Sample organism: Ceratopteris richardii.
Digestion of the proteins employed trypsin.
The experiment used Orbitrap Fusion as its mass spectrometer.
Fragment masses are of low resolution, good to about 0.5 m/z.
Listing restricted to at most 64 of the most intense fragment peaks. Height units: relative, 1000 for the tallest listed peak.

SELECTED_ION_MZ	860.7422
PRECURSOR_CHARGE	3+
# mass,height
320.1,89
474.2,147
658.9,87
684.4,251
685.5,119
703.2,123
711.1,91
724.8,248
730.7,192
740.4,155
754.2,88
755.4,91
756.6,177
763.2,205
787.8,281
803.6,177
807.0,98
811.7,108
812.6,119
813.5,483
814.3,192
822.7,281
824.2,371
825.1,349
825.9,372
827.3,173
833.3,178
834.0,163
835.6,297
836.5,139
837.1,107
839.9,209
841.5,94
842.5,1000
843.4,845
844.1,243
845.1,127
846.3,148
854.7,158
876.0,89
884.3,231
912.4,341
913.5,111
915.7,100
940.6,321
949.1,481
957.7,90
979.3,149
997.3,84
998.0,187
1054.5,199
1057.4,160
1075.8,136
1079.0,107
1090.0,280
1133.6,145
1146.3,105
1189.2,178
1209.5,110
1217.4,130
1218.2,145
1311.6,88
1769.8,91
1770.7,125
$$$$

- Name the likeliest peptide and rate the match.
  KAPTETEETSENMGYVEPLAQQK - almost certain

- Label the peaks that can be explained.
  y4 = 474.2, y6 = 684.4, y7 = 813.5, y9 = 1075.8, y13++ = 754.2, b13++ = 724.8, b16++ = 884.3, b17++ = 949.1, b18++ = 997.3, b20++ = 1090.0, y20-H2O++ = 1133.6, b7-NH3 = 740.4, b15-H2O++ = 825.9, y8 or y16++ = 912.4, b10-NH3 or y9-H2O = 1057.4, p-H2O+++ = 854.7, y6 13C = 685.5, y7 13C = 814.3